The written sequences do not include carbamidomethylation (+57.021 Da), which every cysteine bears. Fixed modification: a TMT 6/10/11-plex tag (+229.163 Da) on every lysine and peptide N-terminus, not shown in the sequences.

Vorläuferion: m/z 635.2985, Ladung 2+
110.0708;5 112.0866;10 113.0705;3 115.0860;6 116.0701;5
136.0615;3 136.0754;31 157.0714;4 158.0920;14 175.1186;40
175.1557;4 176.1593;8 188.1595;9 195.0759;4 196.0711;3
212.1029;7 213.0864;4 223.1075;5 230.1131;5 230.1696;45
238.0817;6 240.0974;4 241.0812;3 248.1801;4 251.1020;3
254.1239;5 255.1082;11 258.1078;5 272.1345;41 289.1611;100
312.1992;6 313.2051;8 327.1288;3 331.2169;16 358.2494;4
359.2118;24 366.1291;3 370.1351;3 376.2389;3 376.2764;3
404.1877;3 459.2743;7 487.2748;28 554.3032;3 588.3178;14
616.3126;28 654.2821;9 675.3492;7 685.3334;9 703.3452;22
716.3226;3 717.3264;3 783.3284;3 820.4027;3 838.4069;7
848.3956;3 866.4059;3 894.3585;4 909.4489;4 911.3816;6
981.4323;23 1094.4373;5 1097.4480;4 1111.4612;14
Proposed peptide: EQESYDNR
Certainty: 99%
Formula: C49[13C]4H81N14[15N]O21; Calculated mass: 1268.5836 Da; Precursor error: -0.9 ppm; Matched intensity: 77%; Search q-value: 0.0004; Protein match: Corepressor interacting with RBPJ 1 (CIR1, Q86X95); Residues: 49-56; Observed mass: 1268.582 Da
Ions assigned: 112.09 (immonium R-17); 136.08 (immonium Y); 158.09 (y1-17); 175.12 (y1); 223.11 (int SY-28); 230.11 (int QE-28); 230.17 (tag ion); 240.10 (int QE-18); 251.10 (int SY); 258.11 (int QE); 272.13 (y2-17); 289.16 (y2); 331.22 (a1); 359.21 (b1); 366.13 (int SYD); 404.19 (y3); 459.27 (a2); 487.27 (b2); 588.32 (a3); 616.31 (b3); 654.28 (y5); 675.35 (a4); 685.33 (b4-18); 703.35 (b4); 783.33 (y6); 838.41 (a5); 848.40 (b5-18); 866.41 (b5); 894.36 (y7-17); 911.38 (y7); 981.43 (b6)

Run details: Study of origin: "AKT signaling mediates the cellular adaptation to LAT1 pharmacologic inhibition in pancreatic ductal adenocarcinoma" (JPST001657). Taxonomy: Homo sapiens. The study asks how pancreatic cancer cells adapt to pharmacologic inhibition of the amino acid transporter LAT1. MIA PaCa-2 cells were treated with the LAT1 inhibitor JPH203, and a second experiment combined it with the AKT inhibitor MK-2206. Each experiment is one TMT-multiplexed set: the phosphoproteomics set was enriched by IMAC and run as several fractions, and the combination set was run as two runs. Cell lysates digested, labelled with tandem mass tags, phosphopeptides enriched by immobilized metal affinity chromatography (stepwise elution fractions); LC-MS/MS on a Q Exactive with MS2-based TMT quantitation. Recorded for this sample: strain: MIA PaCa-2; material: cells. Protein digestion was performed with trypsin. Measured on Q Exactive.